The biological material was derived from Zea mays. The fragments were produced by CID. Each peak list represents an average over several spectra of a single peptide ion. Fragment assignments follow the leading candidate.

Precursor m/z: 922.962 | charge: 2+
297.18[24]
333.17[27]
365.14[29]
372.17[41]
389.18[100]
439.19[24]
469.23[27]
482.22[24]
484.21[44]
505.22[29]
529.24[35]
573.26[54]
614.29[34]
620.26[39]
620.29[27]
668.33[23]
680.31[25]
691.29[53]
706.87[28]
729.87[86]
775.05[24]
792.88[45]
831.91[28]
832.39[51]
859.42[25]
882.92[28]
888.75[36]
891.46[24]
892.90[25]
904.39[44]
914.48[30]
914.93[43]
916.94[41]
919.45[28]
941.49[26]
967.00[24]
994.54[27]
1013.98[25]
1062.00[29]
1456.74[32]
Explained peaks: y5 at 505.22, y6 +D at 620.26, y7 +A at 691.29, y9 +NV at 904.39, y14 at 1456.74, y15^2 +Q at 792.88, b3 +M(ox)IQ at 389.18, b5 +PQ at 614.29, b8 +TLL at 941.49
Sequence: M(ox)IQPQTLLNVADN(deam)SGAR 90%
Modifications: oxidation on M1 and deamidation on N13; Elemental formula: C76H129N23O28S; Organism: Zea mays; Order not shown by the fragments: M1-I2, P4-Q5, T6-L8, N9-V10, N13-R17